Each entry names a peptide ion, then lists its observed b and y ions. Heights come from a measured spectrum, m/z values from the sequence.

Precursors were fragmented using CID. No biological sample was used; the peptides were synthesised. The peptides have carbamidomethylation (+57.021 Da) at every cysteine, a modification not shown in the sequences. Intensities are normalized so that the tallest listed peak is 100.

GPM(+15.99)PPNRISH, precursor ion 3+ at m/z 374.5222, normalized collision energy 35
122.06  1 <y2^2>
155.08  3 <b2>
156.08  4 <y1>
178.60  1 <y3^2>
243.11  1 <y2>
256.65  1 <y4^2>
302.12  7 <b3>
313.67  1 <y5^2>
362.20  5 <y6^2>
383.69  1 <b7^2>
399.17  1 <b4>
410.72  100 <y7^2>
440.23  1 <b8^2>
484.24  44 <y8^2>
496.22  1 <b5>
532.77  1 <y9^2>
610.27  1 <b6>
626.34  1 <y5>
723.39  1 <y6>
766.37  1 <b7>
820.44  1 <y7>
879.45  1 <b8>

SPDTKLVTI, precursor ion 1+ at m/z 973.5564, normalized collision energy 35
300.12  1 <b3>
332.22  1 <y3>
401.17  6 <b4>
445.30  1 <y4>
529.26  15 <b5>
573.40  3 <y5>
642.35  24 <b6>
674.44  10 <y6>
741.41  100 <b7>
789.47  10 <y7>
842.46  43 <b8>
886.52  1 <y8>

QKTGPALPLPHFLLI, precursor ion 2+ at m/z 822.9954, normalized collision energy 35
245.19  1 <y2>
257.16  1 <b2>
358.21  6 <b3>
358.27  6 <y3>
397.23  2 <b8^2>
415.23  2 <b4>
475.30  1 <y8^2>
502.30  76 <b10^2>
505.34  4 <y4>
512.28  1 <b5>
531.84  4 <y9^2>
567.36  4 <y10^2>
570.83  4 <b11^2>
583.32  2 <b6>
642.40  4 <y5>
644.36  16 <b12^2>
644.39  16 <y12^2>
694.92  2 <y13^2>
696.40  10 <b7>
700.91  48 <b13^2>
739.45  45 <y6>
757.45  100 <b14^2>
758.97  14 <y14^2>
793.46  7 <b8>
852.53  3 <y7>
906.54  10 <b9>
949.59  63 <y8>
1003.59  1 <b10>
1062.67  21 <y9>
1133.71  1 <y10>
1140.65  7 <b11>
1230.76  6 <y11>
1287.72  13 <b12>
1287.78  13 <y12>
1388.83  15 <y13>
1400.80  1 <b13>
1513.89  1 <b14>
1516.93  1 <y14>

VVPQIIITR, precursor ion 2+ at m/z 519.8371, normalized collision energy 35
175.12  1 <y1>
199.14  3 <b2>
276.17  1 <y2>
296.20  1 <b3>
372.24  1 <y6^2>
389.25  1 <y3>
420.77  100 <y7^2>
424.26  1 <b4>
470.30  1 <y8^2>
502.33  1 <y4>
537.34  1 <b5>
615.42  1 <y5>
650.42  1 <b6>
743.48  1 <y6>
763.51  1 <b7>
840.53  11 <y7>
864.56  1 <b8>
939.60  1 <y8>

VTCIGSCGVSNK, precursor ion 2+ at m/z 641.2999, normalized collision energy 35
201.12  3 <b2>
261.16  4 <y2>
348.19  30 <y3>
361.15  17 <b3>
376.17  1 <y7^2>
447.26  5 <y4>
461.23  1 <y9^2>
474.24  17 <b4>
504.28  12 <y5>
531.26  6 <b5>
541.24  86 <y10^2>
591.77  17 <y11^2>
618.29  4 <b6>
664.31  12 <y6>
751.34  21 <y7>
778.32  5 <b7>
808.36  100 <y8>
835.34  2 <b8>
921.45  33 <y9>
934.41  25 <b9>
1021.44  4 <b10>
1081.48  18 <y10>
1135.49  3 <b11>
1182.52  1 <y11>